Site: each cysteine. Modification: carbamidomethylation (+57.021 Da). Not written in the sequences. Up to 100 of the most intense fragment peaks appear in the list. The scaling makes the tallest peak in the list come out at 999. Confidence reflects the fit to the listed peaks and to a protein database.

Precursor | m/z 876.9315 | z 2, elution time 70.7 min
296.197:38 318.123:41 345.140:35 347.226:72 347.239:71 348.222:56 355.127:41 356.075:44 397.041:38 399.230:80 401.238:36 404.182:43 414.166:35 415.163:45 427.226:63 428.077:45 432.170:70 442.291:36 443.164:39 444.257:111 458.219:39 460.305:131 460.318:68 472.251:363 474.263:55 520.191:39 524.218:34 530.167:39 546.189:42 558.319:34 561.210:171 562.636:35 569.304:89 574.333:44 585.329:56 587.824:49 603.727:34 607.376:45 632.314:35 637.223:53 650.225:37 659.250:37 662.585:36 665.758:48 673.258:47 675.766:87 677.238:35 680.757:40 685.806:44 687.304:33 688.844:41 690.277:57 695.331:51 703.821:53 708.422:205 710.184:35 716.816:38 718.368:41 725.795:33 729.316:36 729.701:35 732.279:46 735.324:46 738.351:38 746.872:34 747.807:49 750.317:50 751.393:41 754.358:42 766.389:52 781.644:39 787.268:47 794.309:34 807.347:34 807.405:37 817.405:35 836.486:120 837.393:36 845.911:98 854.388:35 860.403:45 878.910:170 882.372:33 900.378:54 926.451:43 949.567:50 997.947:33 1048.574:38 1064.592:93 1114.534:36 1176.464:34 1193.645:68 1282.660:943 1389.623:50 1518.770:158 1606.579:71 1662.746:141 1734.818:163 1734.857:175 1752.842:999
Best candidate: TDTNEQDLQTFLLSK (99%)
Mods: none
Formula: C75H121N19O29
Share of listed intensity explained: 30%
Cleavages seen: 10 of 14
Residues the ladder does not order: T1-T3, L13-K15
Peak labels:
318.123	b(3)
347.226	y(3)
432.170	b(4)
460.305	y(4)
561.210	b(5)
587.824	y(10)-18^2
607.376	y(5)
708.422	y(6)
718.368	y(12)^2
787.268	b(7)-17
817.405	y(14)-18^2
836.486	y(7)
949.567	y(8)
1064.592	y(9)
1518.770	y(13)-18
1752.842	precursor

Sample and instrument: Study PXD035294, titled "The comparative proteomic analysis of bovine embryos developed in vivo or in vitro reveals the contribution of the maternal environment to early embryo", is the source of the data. The sample was prepared from Bos taurus. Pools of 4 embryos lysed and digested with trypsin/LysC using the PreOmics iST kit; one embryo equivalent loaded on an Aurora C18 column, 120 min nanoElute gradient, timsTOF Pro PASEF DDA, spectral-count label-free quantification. Conditions of this sample: material: pool of 4 embryos; time: 4-6 cell stage. Cleavage enzyme: trypsin. Which instrument? timsTOF.